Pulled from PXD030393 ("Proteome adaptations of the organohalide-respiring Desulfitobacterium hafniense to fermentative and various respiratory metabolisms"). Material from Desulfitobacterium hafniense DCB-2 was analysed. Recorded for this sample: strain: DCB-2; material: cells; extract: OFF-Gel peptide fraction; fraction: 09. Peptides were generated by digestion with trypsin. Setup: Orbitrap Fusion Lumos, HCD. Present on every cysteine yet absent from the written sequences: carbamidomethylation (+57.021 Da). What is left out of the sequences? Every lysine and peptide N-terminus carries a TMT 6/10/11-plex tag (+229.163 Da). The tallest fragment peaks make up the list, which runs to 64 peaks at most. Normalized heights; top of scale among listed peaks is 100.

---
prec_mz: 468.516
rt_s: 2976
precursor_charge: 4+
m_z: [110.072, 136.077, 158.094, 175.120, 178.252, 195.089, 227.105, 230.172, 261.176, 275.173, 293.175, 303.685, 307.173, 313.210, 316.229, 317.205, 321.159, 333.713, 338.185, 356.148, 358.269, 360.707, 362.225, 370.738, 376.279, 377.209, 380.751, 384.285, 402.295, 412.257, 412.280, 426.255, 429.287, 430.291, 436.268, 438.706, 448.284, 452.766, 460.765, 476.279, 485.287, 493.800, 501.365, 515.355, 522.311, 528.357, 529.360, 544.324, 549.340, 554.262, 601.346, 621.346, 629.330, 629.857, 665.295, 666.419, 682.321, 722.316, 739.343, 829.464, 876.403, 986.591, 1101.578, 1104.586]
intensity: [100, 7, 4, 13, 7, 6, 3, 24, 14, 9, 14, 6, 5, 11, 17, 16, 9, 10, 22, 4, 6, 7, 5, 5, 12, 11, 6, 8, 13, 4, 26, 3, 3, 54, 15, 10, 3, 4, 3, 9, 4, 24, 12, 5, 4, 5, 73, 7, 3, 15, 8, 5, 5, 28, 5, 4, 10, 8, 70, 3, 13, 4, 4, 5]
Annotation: 110.072 immonium H, 629.857 y9++, 412.280 b2-CH4SO+, 493.800 y6++, 230.172 intact tag, 316.229 y3++, 436.268 y5-H2O++, 376.279 y1+, 377.209 b1+, 476.279 b2+, 601.346 y8++, 544.324 y7++, 380.751 y4++, 358.269 y1-H2O+, 307.173 b3++, 621.346 y9-NH3++, 515.355 y2-NH3+, 356.148 int(PEE), 986.591 y6+, 485.287 y6-NH3++, 448.284 a2+, 549.340 b3-CH4SO+
Interpretation: M(ox)VHGNTPEEVRK
Confidence: 99%
PTMs: oxidation on M1
Molecular formula: C74[13C]8H137N21[15N]2O24S
Share of listed intensity explained: 39%
Bonds covered: 9 of 11
Protein: NADPH-dependent FMN reductase (Dhaf_2588, B8FVA6)
Residues: 154-165